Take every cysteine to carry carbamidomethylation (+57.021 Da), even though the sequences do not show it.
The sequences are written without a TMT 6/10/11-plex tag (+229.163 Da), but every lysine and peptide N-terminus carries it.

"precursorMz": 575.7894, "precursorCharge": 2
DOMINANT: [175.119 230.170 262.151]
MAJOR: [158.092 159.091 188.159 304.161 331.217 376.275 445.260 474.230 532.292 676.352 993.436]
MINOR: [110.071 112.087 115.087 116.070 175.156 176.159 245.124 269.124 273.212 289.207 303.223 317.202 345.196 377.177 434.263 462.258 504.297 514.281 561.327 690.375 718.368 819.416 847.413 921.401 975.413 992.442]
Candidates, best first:
  SQSWEER (99%)
Molecular formula: C46[13C]4H76N13[15N]O17 | Mass error: +2.2 ppm | Matched intensity: 48% | Bonds covered: 6 of 6 | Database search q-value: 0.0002 | From protein: GRB10-interacting GYF protein 2 (GIGYF2, Q6Y7W6) | Residues: 158-164
Identified fragments: 175.119 is y(1), 304.161 is y(2), 317.202 is b(1), 445.260 is b(2), 532.292 is b(3), 718.368 is b(4), 847.413 is b(5), 158.092 is y(1)-NH3, 514.281 is b(3)-H2O, 289.207 is a(1), 504.297 is a(3), 690.375 is a(4), 819.416 is a(5), 112.087 is imm. R-NH3, 159.091 is imm. W, 230.170 is whole tag

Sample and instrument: The sample is from Homo sapiens. Experimental condition: strain: KKU-213; material: biliary tract cancer cells; extract: whole proteome. enzyme=trypsin. The instrument in this experiment was Q Exactive.